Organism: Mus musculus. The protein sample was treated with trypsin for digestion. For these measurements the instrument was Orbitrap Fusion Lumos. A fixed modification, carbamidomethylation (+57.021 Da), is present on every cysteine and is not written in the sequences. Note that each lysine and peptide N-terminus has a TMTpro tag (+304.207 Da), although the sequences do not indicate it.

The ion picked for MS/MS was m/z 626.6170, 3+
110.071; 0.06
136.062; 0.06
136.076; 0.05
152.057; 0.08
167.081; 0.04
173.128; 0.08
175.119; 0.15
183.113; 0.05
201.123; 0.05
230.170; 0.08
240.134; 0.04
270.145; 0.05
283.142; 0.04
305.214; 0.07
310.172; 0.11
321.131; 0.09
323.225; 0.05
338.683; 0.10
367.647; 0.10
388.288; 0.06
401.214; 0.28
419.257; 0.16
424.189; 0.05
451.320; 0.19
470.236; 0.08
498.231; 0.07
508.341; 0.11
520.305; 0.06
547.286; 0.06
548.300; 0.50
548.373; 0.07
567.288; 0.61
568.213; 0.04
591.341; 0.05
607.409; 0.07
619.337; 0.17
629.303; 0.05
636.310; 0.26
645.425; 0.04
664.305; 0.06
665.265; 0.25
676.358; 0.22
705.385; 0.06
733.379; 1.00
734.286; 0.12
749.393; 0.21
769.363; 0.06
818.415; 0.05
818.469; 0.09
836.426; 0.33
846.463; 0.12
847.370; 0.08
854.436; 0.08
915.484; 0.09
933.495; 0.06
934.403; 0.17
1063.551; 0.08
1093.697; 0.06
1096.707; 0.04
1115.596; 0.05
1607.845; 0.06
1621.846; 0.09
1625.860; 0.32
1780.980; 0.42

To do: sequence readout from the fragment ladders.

The uncharged mass of the precursor at m/z 626.6170 (3+) is 1876.829 Da.

Beginning at water plus a proton (19.018), read the y ions from the C-terminus:
y1 175.119: +156.101 = R
y3 401.214: +226.095 = a gap that could be E + P
y4 568.213: +166.999 = S(+79.97)
y5 665.265: +97.052 = P
Intact peptide (MH+) less the final y ion: 1212.57 = a gap, left open

With a proton (1.007) as the starting point, the b ladder from the N-terminus reads:
b1 419.257: +418.250 = N with the terminal +304.21
b2 548.300: +129.043 = E
b3 619.337: +71.037 = A
b4 676.358: +57.021 = G
b5 733.379: +57.021 = G
b6 846.463: +113.084 = L/I
b7 933.495: +87.032 = S

Across the two ladders, b 933.495 to the complement of y 665.265: 280.08 = a gap, left open

From these steps alone: NEAGGLS[gap 280.08]PS[+79.9663][gap 226.095]R. Read L as L or I.

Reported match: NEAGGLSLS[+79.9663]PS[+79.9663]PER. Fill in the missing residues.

LS[+79.9663] weighs 280.082, for the gap of 280.08.
PE weighs 226.095, for the gap of 226.095.
The whole peptide comes to 1876.829 Da, against 1876.829 measured.

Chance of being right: 0.99
Annotated peaks:
173.128: internal LS-CO
175.119: y1
183.113: internal LS-H2O
201.123: internal LS
305.214: whole tag
367.647: y6-H3PO4++
401.214: y3
419.257: b1
424.189: y7-H3PO4++
470.236: y4-H3PO4
520.305: a2
548.300: b2
567.288: y5-H3PO4
568.213: y4
591.341: a3
619.337: b3
665.265: y5
676.358: b4
705.385: a5
733.379: b5
734.286: y6-H3PO4
818.469: a6
846.463: b6
847.370: y7-H3PO4
915.484: b7-H2O
933.495: b7
934.403: y8-H3PO4
1115.596: b9-H3PO4